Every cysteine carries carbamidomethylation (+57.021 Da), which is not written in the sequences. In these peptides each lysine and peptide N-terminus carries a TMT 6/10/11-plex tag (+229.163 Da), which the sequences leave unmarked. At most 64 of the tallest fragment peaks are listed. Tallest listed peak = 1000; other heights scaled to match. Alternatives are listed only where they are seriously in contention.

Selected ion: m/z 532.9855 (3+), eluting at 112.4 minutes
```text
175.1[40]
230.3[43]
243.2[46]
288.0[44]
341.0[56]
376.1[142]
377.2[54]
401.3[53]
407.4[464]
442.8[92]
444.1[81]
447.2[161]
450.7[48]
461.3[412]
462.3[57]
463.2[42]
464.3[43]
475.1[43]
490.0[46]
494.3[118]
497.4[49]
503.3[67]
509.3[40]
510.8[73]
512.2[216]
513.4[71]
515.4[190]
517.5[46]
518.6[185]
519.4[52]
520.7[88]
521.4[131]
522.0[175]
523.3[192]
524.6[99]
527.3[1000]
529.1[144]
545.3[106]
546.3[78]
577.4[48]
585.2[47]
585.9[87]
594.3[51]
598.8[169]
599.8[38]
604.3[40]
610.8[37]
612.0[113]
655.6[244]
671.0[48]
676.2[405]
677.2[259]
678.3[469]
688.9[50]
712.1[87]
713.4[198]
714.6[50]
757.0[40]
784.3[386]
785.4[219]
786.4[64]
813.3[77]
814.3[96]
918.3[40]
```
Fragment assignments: 175.1 (y1), 288.0 (y2), 401.3 (y3), 407.4 (y6++), 442.8 (y7++), 444.1 (b2), 461.3 (b7++), 512.2 (y4-NH3), 513.4 (y4-NH3 iso1), 529.1 (y4), 545.3 (b3), 577.4 (y10++), 598.8 (b9++), 655.6 (b10++), 676.2 (y5), 712.1 (b11++), 713.4 (b5), 784.3 (b6), 785.4 (b6 iso1), 813.3 (y6)
Candidate: TITPAAHFQLLR (confidence 0.99)
Mods: only the fixed ones; Error: -0.2 ppm; Explained intensity: 42%; Bonds covered: 9 of 11; From protein: E1A-binding protein p400 (Ep400, Q8CHI8); Protein positions: 2673-2684; Observed mass: 1595.935 Da; Stretches of unproven order: T1-I2, P4-A5

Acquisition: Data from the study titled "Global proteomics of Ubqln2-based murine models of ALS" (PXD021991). The study's record names Homo sapiens and Mus musculus. Sample details: material: hippocampus; tmt channels: Ubqln2 knockout and wild type littermates mixed; method: TMT10-plex SPS-MS3, Orbitrap Fusion; fraction: 4. Enzymatic digestion was performed using trypsin. Peptide fragmentation: CID. Fragment m/z values are accurate only to about 0.5.